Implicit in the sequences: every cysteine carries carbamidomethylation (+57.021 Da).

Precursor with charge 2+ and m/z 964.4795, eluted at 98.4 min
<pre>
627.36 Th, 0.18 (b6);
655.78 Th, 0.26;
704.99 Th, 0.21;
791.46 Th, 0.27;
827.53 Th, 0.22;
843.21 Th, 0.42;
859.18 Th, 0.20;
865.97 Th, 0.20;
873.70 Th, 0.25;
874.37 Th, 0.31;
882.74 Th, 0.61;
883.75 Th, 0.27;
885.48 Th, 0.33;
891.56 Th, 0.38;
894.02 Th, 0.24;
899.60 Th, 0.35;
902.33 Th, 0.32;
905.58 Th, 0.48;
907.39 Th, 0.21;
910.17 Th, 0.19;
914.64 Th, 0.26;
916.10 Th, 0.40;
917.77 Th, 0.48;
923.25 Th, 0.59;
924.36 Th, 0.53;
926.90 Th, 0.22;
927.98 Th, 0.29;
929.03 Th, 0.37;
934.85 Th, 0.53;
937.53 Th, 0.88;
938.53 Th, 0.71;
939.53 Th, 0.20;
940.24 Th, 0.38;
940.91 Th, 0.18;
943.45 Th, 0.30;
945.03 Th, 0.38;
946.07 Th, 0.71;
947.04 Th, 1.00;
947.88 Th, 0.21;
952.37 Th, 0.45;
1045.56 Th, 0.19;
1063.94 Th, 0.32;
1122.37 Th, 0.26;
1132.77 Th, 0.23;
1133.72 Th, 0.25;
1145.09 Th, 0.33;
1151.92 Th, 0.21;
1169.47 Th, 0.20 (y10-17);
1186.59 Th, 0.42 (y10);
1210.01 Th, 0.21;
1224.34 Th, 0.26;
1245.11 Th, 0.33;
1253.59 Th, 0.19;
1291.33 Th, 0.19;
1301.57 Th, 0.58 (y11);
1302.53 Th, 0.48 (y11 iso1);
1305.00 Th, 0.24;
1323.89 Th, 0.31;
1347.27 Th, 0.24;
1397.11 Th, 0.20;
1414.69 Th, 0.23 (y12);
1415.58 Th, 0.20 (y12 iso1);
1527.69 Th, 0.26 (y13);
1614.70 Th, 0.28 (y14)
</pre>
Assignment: EAISLLDTFYEDLVDGK
Certainty: good, 90%
Runners-up: -
Modifications: none
Formula: C87H134N18O31
Theoretical neutral mass: 1926.9462 Da
Precursor mass error: -0.9 ppm
Intensity explained: 13%
Backbone bonds with an ion: 5 of 16
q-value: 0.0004
Measured neutral mass: 1926.944 Da
Order not fixed by the main ion series: E1-I3, T8-K17

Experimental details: Peptides were produced with trypsin as the protease. MS2 fragmentation method: CID. Low-resolution MS/MS; allow 0.5 m/z on fragment masses.